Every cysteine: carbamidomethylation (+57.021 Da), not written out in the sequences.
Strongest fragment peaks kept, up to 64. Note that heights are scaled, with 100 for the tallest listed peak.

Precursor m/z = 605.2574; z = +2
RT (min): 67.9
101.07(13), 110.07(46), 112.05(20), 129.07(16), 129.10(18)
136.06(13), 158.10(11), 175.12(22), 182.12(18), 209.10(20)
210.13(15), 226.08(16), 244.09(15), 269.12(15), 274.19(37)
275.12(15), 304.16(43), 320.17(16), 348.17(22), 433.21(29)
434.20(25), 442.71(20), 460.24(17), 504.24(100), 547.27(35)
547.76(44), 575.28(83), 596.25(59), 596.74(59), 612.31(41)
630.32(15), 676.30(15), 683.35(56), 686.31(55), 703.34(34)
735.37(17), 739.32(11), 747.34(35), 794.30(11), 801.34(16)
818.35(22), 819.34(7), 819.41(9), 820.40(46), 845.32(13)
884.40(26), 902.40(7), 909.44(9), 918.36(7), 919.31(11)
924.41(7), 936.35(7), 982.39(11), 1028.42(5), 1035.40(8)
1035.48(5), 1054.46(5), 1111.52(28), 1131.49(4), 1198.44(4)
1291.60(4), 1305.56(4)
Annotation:
175.12 → y1
274.19 → y2
460.24 → y4
845.32 → y7
982.39 → y8
936.35 → b8
1035.40 → b9
676.30 → y6-H3PO4
747.34 → y7-H3PO4
884.40 → y8-H3PO4
442.71 → y8-H3PO4++
210.13 → b2-H2O
348.17 → b3-NH3
919.31 → b8-NH3
596.25 → p-H2O++
596.74 → p-NH3++
110.07 → H immonium
Likeliest peptide: QVHAS(ph)M(ox)GEVR
Conf.: firm
Alternative assignments: -
Formula: C45H77N16O19PS | Monoisotopic mass: 1208.5009 Da | Error: -0.6 ppm | Matched intensity: 30% | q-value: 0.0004 | Measured neutral mass: 1208.500 Da

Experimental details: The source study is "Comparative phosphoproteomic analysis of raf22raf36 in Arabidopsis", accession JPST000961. organism=Arabidopsis thaliana. The study examines how the Raf-like kinases Raf36 and Raf22, which act downstream of SnRK2 kinases, shape abscisic acid (ABA) signalling in Arabidopsis. Phosphoproteomes of wild-type and raf22raf36-1 double mutant plants were compared to find proteins phosphorylated downstream of these kinases. The protein sample was treated with trypsin for digestion. Instrument: TripleTOF 5600.